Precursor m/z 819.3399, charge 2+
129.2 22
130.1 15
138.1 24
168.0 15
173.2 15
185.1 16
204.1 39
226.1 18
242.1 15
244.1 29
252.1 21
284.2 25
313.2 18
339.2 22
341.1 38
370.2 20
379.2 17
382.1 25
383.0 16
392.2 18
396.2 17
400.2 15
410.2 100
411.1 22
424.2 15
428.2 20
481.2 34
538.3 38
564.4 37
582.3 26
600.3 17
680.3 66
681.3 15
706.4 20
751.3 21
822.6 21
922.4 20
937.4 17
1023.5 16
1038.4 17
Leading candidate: [Dehydrated]-EGDGSATTDAAPATS[Phospho]PK
Conf.: good
Modifications: dehydration on the N-terminus and phosphorylation on S15
Precursor mass error: +2.1 ppm
Matched intensity: 53%
Peak labels: y1-H2O = 129.2, y2-H2O = 226.1, y2 = 244.1, b3 = 284.2, y3-H3PO4 or a4 = 313.2, b4 = 341.1, a5 = 400.2, b5-H2O = 410.2, b5 = 428.2, b6-H2O = 481.2, y6-H3PO4 or b7-H2O = 582.3, b7 = 600.3, y6 = 680.3, y6 M+1 = 681.3, y7 = 751.3, y8 = 822.6, y9 = 937.4, y10 = 1038.4

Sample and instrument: Species: Mus musculus. MS used: Orbitrap Fusion Lumos. The fragment scans are low resolution (about ±0.5 m/z).